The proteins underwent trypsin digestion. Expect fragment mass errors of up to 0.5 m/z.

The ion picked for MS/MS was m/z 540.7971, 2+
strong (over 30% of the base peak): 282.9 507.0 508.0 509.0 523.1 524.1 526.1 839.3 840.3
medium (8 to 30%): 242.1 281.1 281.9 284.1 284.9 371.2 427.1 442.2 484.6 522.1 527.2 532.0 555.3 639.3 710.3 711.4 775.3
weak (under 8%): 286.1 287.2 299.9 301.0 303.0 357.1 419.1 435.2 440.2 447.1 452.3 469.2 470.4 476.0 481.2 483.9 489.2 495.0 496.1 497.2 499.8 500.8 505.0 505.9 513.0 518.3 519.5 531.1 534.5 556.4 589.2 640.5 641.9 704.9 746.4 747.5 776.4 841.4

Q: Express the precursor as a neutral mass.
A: First m/z − 1.00728, then × 2: 1079.580 Da.

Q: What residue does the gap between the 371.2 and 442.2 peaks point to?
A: The residue matching the gap of 71.0 is alanine (A), residue mass 71.0.

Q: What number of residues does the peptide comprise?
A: Residue count: 9.

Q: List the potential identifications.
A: IKEALGFM[Oxidation]R (prob. 0.99)

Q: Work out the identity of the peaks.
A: 242.1: b2 | 371.2: b3 | 442.2: b4 | 469.2: y3 | 526.1: y4 | 527.2: y4 iso1 | 532.0: p-H2O 2+ | 555.3: b5 | 556.4: b5 iso1 | 639.3: y5 | 710.3: y6 | 711.4: y6 iso1 | 839.3: y7 | 840.3: y7 iso1

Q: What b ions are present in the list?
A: b2, b3, b4 and b5.

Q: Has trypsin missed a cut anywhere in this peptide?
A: 1; cleavage was missed after K2.

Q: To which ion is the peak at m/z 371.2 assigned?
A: The peak at m/z 371.2 belongs to b3, i.e. the first 3 residues (IKE), charge 1+.

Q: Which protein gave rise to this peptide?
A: Transcription elongation factor SPT6 (SUPT6H, Q7KZ85), residues 359 to 367.